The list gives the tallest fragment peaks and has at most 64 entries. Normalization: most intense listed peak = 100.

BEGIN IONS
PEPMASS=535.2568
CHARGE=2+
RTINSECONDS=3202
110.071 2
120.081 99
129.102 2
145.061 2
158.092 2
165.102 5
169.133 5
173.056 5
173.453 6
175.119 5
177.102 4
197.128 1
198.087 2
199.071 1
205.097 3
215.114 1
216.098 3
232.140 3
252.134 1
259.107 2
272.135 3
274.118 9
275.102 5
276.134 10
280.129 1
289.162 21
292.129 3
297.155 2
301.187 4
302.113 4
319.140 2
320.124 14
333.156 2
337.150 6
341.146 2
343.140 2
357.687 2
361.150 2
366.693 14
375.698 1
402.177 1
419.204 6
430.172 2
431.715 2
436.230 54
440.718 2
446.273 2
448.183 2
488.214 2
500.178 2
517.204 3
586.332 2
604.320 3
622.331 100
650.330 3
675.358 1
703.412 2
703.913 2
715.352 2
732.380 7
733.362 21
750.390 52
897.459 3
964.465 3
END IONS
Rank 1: DGFQSVFGGR (almost certain)
Chemical formula: C47H68N14O15
Backbone bonds with an ion: 7 of 9
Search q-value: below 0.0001
Observed mass: 1068.499 Da
Order not shown by the fragments: D1-G2, S5-V6
Identified fragments: 120.081 = imm F; 145.061 = a2; 158.092 = y1-NH3; 173.056 = b2; 175.119 = y1; 177.102 = GF-CO internal; 198.087 = QS-H2O internal; 205.097 = GF internal; 215.114 = y2-NH3; 216.098 = QS internal; 232.140 = y2; 272.135 = y3-NH3; 276.134 = FQ internal; 289.162 = y3; 292.129 = a3; 302.113 = b3-H2O; 320.124 = b3; 333.156 = GFQ internal; 366.693 = y7-H2O²⁺; 375.698 = y7²⁺; 419.204 = y4-NH3; 430.172 = b4-H2O; 436.230 = y4; 440.718 = y8-NH3²⁺; 448.183 = b4; 517.204 = b5-H2O; 604.320 = y6-H2O; 622.331 = y6; 732.380 = y7-H2O; 733.362 = y7-NH3; 750.390 = y7; 897.459 = y8

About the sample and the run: The study's record names Sulfurospirillum multivorans and Sulfurospirillum cavolei NBRC 109482. Conditions of this sample: material: cells; extract: crude extract, short SDS gel cleanup. Proteins were proteolysed with trypsin. Spectra from Orbitrap Fusion, fragmentation method HCD.